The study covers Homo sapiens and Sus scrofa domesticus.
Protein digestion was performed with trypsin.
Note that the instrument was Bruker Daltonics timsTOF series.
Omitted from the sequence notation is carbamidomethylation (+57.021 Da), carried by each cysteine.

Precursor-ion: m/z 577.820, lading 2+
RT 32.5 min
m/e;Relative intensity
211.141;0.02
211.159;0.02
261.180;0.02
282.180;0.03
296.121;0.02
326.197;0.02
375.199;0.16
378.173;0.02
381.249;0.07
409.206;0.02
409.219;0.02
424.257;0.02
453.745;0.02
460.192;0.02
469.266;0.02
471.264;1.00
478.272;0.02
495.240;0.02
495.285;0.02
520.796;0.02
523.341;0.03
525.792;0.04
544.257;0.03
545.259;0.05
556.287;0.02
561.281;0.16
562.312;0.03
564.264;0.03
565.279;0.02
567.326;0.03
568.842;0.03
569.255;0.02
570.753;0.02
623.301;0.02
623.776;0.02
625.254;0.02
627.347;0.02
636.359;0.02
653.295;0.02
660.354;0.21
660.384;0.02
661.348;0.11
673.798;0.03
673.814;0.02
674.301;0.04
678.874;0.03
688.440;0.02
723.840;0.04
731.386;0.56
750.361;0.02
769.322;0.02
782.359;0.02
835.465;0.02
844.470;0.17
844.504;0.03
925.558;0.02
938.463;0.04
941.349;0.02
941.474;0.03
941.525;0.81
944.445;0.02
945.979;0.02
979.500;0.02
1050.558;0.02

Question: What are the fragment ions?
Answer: 282.18 [internal-PIA], 375.20 [y4], 381.25 [internal-VPIA], 424.26 [b4], 471.26 [y9(2+)], 478.27 [b5-NH3], 495.29 [b5], 520.80 [y10(2+)], 544.26 [y5-NH3], 561.28 [y5], 660.35 [y6], 731.39 [y7], 844.47 [y8], 941.53 [y9]

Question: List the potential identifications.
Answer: NVPIAVWNGGK 0.99

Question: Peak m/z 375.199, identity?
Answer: m/z 375.199, ion y4, the last 4 residues (NGGK), charge 1+.

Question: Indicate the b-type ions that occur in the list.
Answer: b4 and b5.